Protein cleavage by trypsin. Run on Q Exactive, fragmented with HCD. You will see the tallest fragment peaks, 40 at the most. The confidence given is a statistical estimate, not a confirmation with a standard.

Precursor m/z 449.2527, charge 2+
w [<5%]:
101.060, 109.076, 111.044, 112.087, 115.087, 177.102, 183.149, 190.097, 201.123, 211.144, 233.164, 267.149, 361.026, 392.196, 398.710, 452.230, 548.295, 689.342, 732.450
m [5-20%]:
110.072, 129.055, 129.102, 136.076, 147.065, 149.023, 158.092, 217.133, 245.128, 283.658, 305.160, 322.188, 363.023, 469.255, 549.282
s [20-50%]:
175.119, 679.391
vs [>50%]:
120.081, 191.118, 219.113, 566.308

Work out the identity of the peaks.
112.087 -> R-NH3 immonium, 120.081 -> F immonium, 158.092 -> y1-NH3, 175.119 -> y1, 183.149 -> int LP-CO, 191.118 -> a2, 211.144 -> int LP, 217.133 -> int PF-CO, 219.113 -> b2, 245.128 -> int PF, 283.658 -> y4++, 305.160 -> y2-NH3, 322.188 -> y2, 392.196 -> int PFF, 452.230 -> y3-NH3, 469.255 -> y3, 548.295 -> y4-H2O, 549.282 -> y4-NH3, 566.308 -> y4, 679.391 -> y5

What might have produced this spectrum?
AFLPFFR, 99%

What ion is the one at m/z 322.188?
m/z 322.188 is identified as y2, representing the last 2 residues (FR), charge 1+.

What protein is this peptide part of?
Glucosidase II subunit alpha (GCS2alpha, Q7KMM4), residues 645 to 651.

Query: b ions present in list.
b2.